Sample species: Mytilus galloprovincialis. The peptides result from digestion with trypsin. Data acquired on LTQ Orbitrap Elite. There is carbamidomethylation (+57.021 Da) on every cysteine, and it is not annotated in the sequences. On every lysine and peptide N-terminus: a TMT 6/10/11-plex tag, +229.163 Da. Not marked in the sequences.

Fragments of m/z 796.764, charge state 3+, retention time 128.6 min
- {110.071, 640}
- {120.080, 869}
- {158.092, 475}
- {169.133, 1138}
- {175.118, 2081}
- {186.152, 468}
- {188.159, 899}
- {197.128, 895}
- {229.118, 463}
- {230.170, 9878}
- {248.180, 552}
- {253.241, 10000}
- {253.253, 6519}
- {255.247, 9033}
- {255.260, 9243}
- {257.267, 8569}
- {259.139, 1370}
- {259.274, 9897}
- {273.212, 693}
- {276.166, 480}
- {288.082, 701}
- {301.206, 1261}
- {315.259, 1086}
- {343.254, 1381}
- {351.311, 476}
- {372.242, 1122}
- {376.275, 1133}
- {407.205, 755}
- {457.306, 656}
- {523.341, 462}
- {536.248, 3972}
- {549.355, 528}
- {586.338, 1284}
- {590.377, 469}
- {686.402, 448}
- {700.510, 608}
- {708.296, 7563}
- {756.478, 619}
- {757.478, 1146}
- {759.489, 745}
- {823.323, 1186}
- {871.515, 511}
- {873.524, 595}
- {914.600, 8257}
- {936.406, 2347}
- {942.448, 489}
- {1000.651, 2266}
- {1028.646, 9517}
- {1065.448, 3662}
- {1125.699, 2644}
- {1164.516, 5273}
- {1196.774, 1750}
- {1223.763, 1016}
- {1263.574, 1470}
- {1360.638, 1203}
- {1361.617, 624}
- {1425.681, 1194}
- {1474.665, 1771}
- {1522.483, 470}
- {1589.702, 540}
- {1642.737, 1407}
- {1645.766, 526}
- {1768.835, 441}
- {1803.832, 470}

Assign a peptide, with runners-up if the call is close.
IKVDNPVVELDGDEMTR
Estimated probability: 99%
Runners-up: n/a

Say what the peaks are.
m/z 175.118: y1 +R
m/z 276.166: y2 +T
m/z 407.205: y3 +M
m/z 536.248: y4 +E
m/z 708.296: y6 +GD
m/z 823.323: y7 +D
m/z 936.406: y8 +L
m/z 1065.448: y9 +E
m/z 1164.516: y10 +V
m/z 1263.574: y11 +V
m/z 1360.638: y12 +P
m/z 1589.702: y14 +DN
m/z 343.254: b1 +I
m/z 700.510: b2 +K
m/z 914.600: b4 +VD
m/z 1028.646: b5 +N
m/z 1125.699: b6 +P
m/z 158.092: y1-NH3
m/z 259.139: y2-NH3
m/z 315.259: a1
m/z 1000.651: a5
m/z 288.082: internal-DGD
m/z 686.402: internal-KVDN
m/z 230.170: tag ion

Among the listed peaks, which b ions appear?
b1, b2, b4, b5 and b6.